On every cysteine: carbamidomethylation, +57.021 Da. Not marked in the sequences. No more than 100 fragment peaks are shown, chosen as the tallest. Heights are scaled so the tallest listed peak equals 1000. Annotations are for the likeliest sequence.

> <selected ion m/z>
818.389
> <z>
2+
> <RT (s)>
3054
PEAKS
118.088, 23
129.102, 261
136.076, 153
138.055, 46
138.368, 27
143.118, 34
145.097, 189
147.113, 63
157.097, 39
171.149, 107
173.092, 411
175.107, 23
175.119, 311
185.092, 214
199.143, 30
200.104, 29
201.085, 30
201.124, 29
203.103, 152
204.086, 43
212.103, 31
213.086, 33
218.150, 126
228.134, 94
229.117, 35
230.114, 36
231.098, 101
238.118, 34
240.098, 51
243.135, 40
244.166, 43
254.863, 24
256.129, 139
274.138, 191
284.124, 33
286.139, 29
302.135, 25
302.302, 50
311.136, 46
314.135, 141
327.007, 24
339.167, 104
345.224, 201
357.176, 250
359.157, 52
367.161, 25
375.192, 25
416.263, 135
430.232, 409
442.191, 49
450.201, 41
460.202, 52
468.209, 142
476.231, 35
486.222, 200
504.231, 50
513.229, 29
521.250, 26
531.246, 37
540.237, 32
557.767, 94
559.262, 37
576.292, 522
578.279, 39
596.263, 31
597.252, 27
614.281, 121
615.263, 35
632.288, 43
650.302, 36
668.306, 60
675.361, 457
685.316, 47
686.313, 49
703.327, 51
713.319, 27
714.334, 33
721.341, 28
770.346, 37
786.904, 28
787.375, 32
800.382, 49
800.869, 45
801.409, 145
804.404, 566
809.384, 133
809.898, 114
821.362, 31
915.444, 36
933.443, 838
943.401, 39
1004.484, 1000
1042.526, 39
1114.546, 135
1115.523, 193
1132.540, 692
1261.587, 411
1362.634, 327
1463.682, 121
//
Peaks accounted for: 145.097 a2, 173.092 b2, 175.107 internal TT-CO, 175.119 y1, 185.092 internal TT-H2O, 200.104 internal QA, 201.085 internal AQ[Deamidated], 201.124 internal EV-CO, 203.103 internal TT, 213.086 internal TE-H2O, 229.117 internal EV, 231.098 internal TE, 256.129 b3-H2O, 274.138 b3, 345.224 y3, 357.176 b4-H2O, 359.157 internal TEQ, 375.192 b4, 416.263 y4, 460.202 internal TTEQ, 486.222 b5-H2O, 504.231 b5, 557.767 y10-H2O 2+, 559.262 y5-NH3, 576.292 y5, 614.281 b6-H2O, 615.263 b6-NH3, 632.288 b6, 675.361 y6, 685.316 b7-H2O, 703.327 b7, 787.375 y7-NH3, 804.404 y7, 809.384 prec-H2O 2+, 915.444 y8-H2O, 933.443 y8, 943.401 b9-H2O, 1004.484 y9, 1115.523 y10-NH3, 1132.540 y10, 1261.587 y11, 1362.634 y12, 1463.682 y13
Assignment: TATTEQAQ[Deamidated]EVCAGIR, 99%
Modifications: deamidation on Q8 | Chemical formula: C65H110N20O27S | Theoretical neutral mass: 1634.7570 Da

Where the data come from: Proteolytic enzyme: trypsin.